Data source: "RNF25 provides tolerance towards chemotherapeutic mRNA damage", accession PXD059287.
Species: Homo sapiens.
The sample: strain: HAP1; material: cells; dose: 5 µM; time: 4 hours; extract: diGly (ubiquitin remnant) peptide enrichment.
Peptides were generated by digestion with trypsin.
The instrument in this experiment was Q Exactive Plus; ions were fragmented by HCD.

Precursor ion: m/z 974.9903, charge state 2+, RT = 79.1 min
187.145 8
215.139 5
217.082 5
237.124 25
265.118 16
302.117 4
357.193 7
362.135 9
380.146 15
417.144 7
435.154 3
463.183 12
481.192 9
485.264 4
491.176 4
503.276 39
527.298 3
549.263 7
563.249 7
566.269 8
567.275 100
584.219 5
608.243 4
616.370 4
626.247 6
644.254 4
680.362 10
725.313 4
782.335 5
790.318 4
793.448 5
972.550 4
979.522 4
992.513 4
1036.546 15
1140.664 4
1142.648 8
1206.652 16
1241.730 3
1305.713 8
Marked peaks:
567.28 y5+
503.28 y5-CH4SO+
237.12 a2+
1206.65 y11+
265.12 b2+
1036.55 y9+
380.15 b3+
463.18 b4-H2O+
680.36 y6+
362.14 b3-H2O+
481.19 b4+
1142.65 y11-CH4SO+
1305.71 y12+
417.14 int PGM[Oxidation]D
549.26 y5-H2O+
357.19 int IGW
626.25 b5-H2O+
217.08 int DT
793.45 y7+
782.34 b7-H2O+
644.25 b5+
972.55 y9-CH4SO+
302.12 int PGM[Oxidation]
725.31 b6-H2O+
979.52 y8+
Call: TYDTYVGIGWLIPGM[Oxidation]DK[Label:2H(4)]
Estimated probability: 95%
Also possible: none close
PTMs: oxidation on M15 and a SILAC label on K17 | Calculated monoisotopic mass: 1947.9590 Da | Mass error: +3.6 ppm | Intensity explained: 83% | Bonds covered: 10 of 16 | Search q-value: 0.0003 | Source protein: Peptidyl-prolyl cis-trans isomerase FKBP9 (FKBP9, O95302) | Protein positions: 192-208 | Species: Homo sapiens | Precursor neutral mass: 1947.966 Da